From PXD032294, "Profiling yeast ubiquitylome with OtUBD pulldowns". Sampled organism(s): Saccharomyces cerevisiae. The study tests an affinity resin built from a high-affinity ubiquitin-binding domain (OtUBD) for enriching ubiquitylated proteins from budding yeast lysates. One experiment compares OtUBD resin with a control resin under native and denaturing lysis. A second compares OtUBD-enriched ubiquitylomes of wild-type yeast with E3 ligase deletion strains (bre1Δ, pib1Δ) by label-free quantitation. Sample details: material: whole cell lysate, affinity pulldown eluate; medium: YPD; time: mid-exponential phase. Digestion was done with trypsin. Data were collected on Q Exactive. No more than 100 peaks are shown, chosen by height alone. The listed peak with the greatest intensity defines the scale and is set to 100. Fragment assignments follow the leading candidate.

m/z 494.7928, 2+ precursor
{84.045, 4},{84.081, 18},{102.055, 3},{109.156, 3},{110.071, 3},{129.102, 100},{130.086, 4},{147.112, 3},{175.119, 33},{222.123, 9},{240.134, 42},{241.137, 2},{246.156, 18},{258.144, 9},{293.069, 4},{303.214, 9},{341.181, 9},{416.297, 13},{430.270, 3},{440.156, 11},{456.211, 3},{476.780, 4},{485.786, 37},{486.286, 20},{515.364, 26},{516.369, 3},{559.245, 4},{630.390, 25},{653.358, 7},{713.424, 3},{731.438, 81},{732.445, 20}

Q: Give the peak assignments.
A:
| m/z | ion |
|---|---|
| 175.119 | y1 +R |
| 303.214 | y2 +K |
| 416.297 | y3 +I |
| 515.364 | y4 +V |
| 630.390 | y5 +D |
| 731.438 | y6 +T |
| 430.270 | y7++ +K |
| 258.144 | b2 +EK |
| 713.424 | y6-H2O |
| 240.134 | b2-H2O |
| 341.181 | b3-H2O |
| 456.211 | b4-H2O |
| 102.055 | a1 |
| 485.786 | p-H2O++ |
| 84.045 | Imm-E-H2O |
| 84.081 | Imm-K-NH3 |
| 241.137 | b2-H2O iso1 |
| 486.286 | p-H2O++ iso1 |
| 516.369 | y4 iso1 |
| 732.445 | y6 iso1 |

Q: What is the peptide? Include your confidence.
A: EKTDVIKR (prob. 0.99)

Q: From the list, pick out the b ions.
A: b2.

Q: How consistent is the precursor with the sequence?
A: Error in ppm: -0.2 (calculated m/z 494.7929).